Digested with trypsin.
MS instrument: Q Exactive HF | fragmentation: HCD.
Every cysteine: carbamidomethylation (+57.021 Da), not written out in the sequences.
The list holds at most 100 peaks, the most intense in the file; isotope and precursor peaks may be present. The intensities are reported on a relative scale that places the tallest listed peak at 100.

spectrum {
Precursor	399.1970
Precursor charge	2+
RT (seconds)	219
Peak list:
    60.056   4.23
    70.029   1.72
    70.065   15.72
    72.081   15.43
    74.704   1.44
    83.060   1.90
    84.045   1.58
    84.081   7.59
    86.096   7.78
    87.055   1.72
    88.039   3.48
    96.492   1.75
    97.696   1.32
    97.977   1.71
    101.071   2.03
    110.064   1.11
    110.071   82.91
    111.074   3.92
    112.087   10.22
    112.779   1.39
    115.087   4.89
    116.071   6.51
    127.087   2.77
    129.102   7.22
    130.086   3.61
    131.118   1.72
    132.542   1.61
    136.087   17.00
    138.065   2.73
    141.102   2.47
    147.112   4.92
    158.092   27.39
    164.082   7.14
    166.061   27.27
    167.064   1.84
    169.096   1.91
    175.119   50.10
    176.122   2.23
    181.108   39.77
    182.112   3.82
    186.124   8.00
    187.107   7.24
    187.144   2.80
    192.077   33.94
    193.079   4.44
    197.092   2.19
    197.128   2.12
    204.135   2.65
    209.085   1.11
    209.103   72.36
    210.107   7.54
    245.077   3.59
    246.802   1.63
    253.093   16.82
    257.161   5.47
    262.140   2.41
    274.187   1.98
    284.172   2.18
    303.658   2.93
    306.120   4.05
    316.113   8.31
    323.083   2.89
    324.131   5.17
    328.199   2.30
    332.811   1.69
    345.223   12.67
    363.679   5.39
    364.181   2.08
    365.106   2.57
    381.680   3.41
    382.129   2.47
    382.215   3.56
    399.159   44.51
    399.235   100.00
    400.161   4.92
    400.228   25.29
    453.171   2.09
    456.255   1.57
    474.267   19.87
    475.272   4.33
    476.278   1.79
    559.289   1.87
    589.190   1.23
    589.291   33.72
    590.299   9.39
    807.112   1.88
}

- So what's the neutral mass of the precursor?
  796.379 Da, i.e. (m/z − 1.00728) × 2.

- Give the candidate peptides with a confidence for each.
    AHDEAVR 99%

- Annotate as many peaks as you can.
  72.08 -> V immonium | 84.05 -> E-H2O immonium | 88.04 -> D immonium | 110.07 -> H immonium | 111.07 -> H immonium iso1 | 112.09 -> R-NH3 immonium | 158.09 -> y1-NH3 | 175.12 -> y1 | 176.12 -> y1 iso1 | 181.11 -> a2 | 182.11 -> a2 iso1 | 209.10 -> b2 | 210.11 -> b2 iso1 | 245.08 -> int. DE | 253.09 -> int. HD | 257.16 -> y2-NH3 | 274.19 -> y2 | 306.12 -> b3-H2O | 316.11 -> int. DEA | 324.13 -> b3 | 328.20 -> y3-NH3 | 345.22 -> y3 | 363.68 -> y6(2+) | 364.18 -> y6(2+) iso1 | 453.17 -> b4 | 456.26 -> y4-H2O | 474.27 -> y4 | 475.27 -> y4 iso1 | 476.28 -> y4 iso2 | 589.29 -> y5 | 590.30 -> y5 iso1

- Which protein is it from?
  Pescadillo homolog (PES1, O00541, Homo sapiens), residues 571 to 577.

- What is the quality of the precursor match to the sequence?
  m/z calculated: 399.1987. Resulting error: -4.2 ppm.

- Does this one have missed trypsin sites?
  Missed cleavages: none.

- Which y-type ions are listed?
  y1, y2, y3, y4, y5 and y6.